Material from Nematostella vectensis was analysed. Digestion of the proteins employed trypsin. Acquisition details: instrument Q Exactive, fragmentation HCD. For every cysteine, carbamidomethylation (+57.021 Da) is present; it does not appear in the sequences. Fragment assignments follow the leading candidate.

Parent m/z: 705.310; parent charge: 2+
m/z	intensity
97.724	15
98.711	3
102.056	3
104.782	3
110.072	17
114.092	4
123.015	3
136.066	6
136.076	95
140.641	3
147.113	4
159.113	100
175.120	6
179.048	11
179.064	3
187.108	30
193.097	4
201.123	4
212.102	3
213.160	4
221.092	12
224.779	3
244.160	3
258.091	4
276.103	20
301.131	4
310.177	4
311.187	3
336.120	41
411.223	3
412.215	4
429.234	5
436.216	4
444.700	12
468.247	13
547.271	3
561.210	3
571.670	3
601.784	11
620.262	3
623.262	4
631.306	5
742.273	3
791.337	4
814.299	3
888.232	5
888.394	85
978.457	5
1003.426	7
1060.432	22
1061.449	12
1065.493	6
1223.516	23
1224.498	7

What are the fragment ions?
136.076  imm Y
147.113  y1
159.113  a2
187.108  b2
193.097  internal-YG-CO
221.092  internal-YG
258.091  internal-PC
310.177  y2
336.120  internal-YGD
411.223  y3
444.700  y7^2
468.247  y4
631.306  y5
791.337  y6
888.394  y7
1003.426  y8
1060.432  y9
1223.516  y10

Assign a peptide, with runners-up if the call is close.
1) SVYGDPCYGTYK: 0.99